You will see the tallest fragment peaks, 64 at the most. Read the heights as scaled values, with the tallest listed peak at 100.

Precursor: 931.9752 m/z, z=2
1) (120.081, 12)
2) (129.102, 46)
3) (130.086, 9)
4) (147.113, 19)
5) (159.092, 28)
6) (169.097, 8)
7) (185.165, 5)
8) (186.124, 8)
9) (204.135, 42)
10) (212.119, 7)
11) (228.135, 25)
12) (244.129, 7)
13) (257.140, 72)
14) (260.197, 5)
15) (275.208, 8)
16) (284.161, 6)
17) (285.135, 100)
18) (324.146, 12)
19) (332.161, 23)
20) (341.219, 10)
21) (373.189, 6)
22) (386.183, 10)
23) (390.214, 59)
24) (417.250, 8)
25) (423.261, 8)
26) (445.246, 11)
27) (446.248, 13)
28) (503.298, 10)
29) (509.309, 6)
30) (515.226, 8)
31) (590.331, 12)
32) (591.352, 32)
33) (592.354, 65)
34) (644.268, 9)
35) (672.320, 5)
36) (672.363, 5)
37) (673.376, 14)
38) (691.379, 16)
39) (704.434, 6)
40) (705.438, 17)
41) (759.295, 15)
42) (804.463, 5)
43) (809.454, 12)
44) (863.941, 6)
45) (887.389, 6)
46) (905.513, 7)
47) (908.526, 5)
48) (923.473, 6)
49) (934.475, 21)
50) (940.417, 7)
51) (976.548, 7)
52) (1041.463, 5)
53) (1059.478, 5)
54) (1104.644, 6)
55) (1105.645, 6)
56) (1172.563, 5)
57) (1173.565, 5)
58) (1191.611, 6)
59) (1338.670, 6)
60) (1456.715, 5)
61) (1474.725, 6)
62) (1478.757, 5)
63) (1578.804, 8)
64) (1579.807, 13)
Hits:
1. HFTEEDKATITSLWGK | high, 99%
Modifications: none; Theoretical neutral mass: 1861.9210 Da; Error: +8.0 ppm; Bonds covered: 14 of 15; Order not fixed by the main ion series: H1-F2
Interpreted peaks:
immonium F 120.081
y1-H2O+ 129.102
y1-NH3+ 130.086
y1+ 147.113
immonium W 159.092
y2-H2O+ 186.124
y2+ 204.135
internal-DK 244.129
a2+ 257.140
b2+ 285.135
y3-NH3+ 373.189
b3+ 386.183
y3+ 390.214
y4+ 503.298
b4+ 515.226
y5+ 590.331
b5+ 644.268
y6+ 691.379
b6+ 759.295
y7+ 804.463
b7+ 887.389
y8+ 905.513
b8-H2O+ 940.417
y9+ 976.548
b9-H2O+ 1041.463
b9+ 1059.478
y10+ 1104.644
y10+ M+1 1105.645
b10+ 1172.563
b10+ M+1 1173.565
y14+ 1578.804
y14+ M+1 1579.807

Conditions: Sample species: Homo sapiens. The sample: clinical group: histologically normal; time: fetal; material: liver; extract: basic reversed-phase peptide fractionation; method: basic reversed-phase fractionation, LTQ Orbitrap Elite; fraction: 32. Peptides were fragmented with HCD.